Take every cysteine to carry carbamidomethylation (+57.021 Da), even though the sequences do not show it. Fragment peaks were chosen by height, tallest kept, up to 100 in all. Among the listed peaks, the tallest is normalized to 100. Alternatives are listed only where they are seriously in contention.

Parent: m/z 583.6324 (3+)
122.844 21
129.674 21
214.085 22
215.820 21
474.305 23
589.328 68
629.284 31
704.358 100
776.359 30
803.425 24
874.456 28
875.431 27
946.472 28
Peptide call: DLREDFVAVDDVSLR
Confidence: 99%
Calculated monoisotopic mass: 1747.8741 Da
Precursor error: +0.7 ppm
Matched intensity: 81%
Protein match: ABC transporter ATP-binding protein (PWF71_10755, A0AAJ5SHY4)
Measured neutral mass: 1747.875 Da
Fragment matches:
y_4 474.305
y_5 589.328
b_5 629.284
y_6 704.358
b_6 776.359
y_7 803.425
y_8 874.456
b_7 875.431
b_8 946.472

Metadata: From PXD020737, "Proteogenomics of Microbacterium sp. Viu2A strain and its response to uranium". Source species: Microbacterium sp. Sample conditions: strain: Viu2A. enzyme=trypsin. What were the spectra measured on? Q Exactive HF.